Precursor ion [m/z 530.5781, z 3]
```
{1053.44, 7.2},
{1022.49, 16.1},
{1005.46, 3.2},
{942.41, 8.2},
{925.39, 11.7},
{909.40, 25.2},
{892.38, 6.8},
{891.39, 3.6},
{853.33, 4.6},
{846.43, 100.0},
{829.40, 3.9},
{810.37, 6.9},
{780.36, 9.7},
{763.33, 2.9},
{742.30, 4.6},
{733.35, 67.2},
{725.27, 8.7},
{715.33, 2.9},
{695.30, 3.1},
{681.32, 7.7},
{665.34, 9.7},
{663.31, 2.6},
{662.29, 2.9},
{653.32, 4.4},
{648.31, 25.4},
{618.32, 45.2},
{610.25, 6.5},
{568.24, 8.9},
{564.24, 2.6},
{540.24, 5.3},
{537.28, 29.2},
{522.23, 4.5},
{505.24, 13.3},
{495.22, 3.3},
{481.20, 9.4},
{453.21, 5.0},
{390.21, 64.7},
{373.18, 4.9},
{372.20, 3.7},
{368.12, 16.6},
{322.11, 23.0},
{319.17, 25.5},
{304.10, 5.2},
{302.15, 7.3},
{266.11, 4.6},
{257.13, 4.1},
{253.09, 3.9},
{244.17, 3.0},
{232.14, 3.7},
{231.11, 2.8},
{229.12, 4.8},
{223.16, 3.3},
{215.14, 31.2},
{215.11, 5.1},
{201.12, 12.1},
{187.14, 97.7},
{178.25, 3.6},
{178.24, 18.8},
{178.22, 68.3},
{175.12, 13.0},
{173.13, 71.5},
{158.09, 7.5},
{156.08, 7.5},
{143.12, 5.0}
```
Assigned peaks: 175.12 -> y1, 232.14 -> y2, 319.17 -> y3, 390.21 -> y4, 537.28 -> y5, 665.34 -> y6, 780.36 -> y7, 909.40 -> y8, 1022.49 -> y9, 695.30 -> y12++, 201.12 -> b2, 568.24 -> b5, 681.32 -> b6, 810.37 -> b7, 925.39 -> b8, 1053.44 -> b9, 158.09 -> y1-NH3, 215.11 -> y2-NH3, 302.15 -> y3-NH3, 372.20 -> y4-H2O, 373.18 -> y4-NH3, 648.31 -> y6-NH3, 763.33 -> y7-NH3, 891.39 -> y8-H2O, 892.38 -> y8-NH3, 1005.46 -> y9-NH3, 663.31 -> b6-H2O, 173.13 -> a2, 540.24 -> a5, 653.32 -> a6, 368.12 -> internal DS[Formyl]H, 481.20 -> internal LDS[Formyl]H, 495.22 -> internal S[Formyl]HIE
Assignment: SLDS[Formyl]HIEDQFASGR
Confidence in the match: 0.75
Runners-up: [Formyl]-SLDSHIEDQFASGR (0.05); anything else (0.20)
The peaks do not settle the modification site.

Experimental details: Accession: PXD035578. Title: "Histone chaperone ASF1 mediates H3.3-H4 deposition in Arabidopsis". The sample analysed here came from Arabidopsis thaliana. Protease used: trypsin. Fragmentation was carried out by HCD.